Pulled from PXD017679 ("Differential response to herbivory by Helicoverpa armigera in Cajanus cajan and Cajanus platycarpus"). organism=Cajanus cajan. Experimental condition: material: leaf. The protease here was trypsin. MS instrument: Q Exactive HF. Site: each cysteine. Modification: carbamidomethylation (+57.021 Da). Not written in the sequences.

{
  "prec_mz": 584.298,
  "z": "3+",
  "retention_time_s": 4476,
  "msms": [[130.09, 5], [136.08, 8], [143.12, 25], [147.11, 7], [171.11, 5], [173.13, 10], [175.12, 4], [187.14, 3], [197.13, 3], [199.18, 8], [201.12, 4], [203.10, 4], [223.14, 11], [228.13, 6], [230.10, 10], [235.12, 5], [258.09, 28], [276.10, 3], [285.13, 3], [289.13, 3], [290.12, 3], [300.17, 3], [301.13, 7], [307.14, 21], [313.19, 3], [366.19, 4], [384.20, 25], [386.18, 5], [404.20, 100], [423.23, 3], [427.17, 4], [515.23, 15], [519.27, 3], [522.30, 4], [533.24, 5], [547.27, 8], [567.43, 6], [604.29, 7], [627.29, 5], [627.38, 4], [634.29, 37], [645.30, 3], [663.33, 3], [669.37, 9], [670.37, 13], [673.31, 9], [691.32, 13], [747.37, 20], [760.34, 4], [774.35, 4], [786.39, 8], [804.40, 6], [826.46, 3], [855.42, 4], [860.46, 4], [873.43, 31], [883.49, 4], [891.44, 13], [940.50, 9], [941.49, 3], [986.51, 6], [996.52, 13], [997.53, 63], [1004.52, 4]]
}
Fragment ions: 147.11: y(1), 307.14: y(2), 404.20: y(3), 634.29: y(5), 747.37: y(6), 860.46: y(7), 384.20: b(3), 547.27: b(4), 604.29: b(5), 691.32: b(6), 804.40: b(7), 891.44: b(8), 1004.52: b(9), 130.09: y(1)-NH3, 289.13: y(2)-H2O, 290.12: y(2)-NH3, 386.18: y(3)-H2O, 515.23: y(4)-H2O, 366.19: b(3)-H2O, 673.31: b(6)-H2O, 786.39: b(7)-H2O, 873.43: b(8)-H2O, 986.51: b(9)-H2O, 519.27: a(4), 663.33: a(6), 173.13: SI-CO internal, 201.12: SI internal, 230.10: PC-CO internal, 258.09: PC internal, 285.13: FH internal, 301.13: HY internal, 136.08: imm Y
Sequence: VFHYGSISLITEPCK [near certain]
Theoretical neutral mass: 1749.8760 Da | Explained intensity: 64% | From protein: fructokinase (KK1_005655, A0A151U157) | Neutral mass: 1749.872 Da
Likely co-fragmented peptide: AVGGGGVFVFTR, charge 2, m/z 583.82; its peaks: 171.11: b(2), 175.12: y(1), 228.13: b(3), 423.23: y(3), 522.30: y(4), 669.37: y(5), 996.52: y(10)